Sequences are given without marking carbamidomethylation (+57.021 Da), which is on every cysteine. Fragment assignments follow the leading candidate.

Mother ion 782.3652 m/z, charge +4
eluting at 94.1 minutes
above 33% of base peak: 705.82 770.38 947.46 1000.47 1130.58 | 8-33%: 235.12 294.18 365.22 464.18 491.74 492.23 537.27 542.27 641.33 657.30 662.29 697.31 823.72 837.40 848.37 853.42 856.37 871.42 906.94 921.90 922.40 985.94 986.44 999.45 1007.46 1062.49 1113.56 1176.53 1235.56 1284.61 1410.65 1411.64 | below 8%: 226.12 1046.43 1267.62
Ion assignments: y2 +FK at 294.18, y3 +A at 365.22, y5 +GD at 537.27, y9 at 947.46, y10 +D at 1062.49, y11 +N at 1176.53, y12^2 +H at 657.30, y13 +P at 1410.65, y13^2 at 705.82, y15^2 +WD at 856.37, y16^2 +M at 921.90, y17^2 +K(+43.01) at 1007.46, b4 at 542.27, b5 +V at 641.33, b6 +E at 770.38, b7 +T at 871.42, b8 +E at 1000.47, b9 +L at 1113.56, y13-NH3^2 at 697.31, b7-H2O at 853.42, b8-H2O^2 at 491.74, b8-NH3^2 at 492.23, b10-NH3 at 1267.62, int(PH) at 235.12, y16^2 M+1 at 922.40
First choice: RQQEVETELK(+43.01)MWDPHNDPNAQGDAFK, 99%
Modified residues: carbamylation on K10 | Elemental formula: C133H200N40O46S | Monoisotopic mass: 3125.4261 Da | Share of listed intensity explained: 74% | Source protein: U1 small nuclear ribonucleoprotein 70 kDa (SNRNP70, P08621) | Observed mass: 3125.432 Da | Residues the ladder does not order: R1-E4, W12-D13, P18-Q21, G22-D23, F25-K26

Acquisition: Derived from Homo sapiens. Recorded for this sample: strain: LoVo. Enzyme: trypsin. Fragmentation used: HCD.